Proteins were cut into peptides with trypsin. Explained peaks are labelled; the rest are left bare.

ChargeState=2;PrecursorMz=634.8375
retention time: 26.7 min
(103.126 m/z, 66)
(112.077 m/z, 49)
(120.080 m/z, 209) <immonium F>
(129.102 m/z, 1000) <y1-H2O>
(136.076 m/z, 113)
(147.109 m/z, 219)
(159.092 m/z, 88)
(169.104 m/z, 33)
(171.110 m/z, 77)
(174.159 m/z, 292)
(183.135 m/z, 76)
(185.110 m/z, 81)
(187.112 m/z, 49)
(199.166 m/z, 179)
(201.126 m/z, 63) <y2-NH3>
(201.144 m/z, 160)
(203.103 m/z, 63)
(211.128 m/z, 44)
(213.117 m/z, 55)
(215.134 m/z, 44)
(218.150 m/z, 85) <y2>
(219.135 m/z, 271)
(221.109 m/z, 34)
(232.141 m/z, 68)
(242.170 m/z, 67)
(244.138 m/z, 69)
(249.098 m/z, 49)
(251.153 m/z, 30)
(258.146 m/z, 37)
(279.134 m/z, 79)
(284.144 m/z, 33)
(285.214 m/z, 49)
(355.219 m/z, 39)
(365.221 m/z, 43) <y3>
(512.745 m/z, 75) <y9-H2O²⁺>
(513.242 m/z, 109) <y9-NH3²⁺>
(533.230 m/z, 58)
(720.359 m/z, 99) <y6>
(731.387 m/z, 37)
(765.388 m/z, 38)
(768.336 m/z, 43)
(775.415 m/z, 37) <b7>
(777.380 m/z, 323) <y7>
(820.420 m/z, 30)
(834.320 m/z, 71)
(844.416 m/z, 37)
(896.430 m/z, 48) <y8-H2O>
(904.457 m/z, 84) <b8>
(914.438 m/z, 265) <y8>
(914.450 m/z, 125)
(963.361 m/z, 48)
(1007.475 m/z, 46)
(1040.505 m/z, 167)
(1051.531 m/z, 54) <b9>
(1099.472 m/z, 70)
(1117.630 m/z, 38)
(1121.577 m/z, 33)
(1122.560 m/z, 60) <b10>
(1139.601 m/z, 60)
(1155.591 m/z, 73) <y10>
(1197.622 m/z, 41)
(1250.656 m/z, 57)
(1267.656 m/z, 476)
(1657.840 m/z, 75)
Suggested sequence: LLQHGPEEFAK
Confidence in the match: very strong
Mass error: +3.4 ppm | Share of listed intensity explained: 39% | Cleavages seen: 8 of 10 | Neutral mass: 1267.660 Da | Order not shown by the fragments: L2-Q3, P6-E7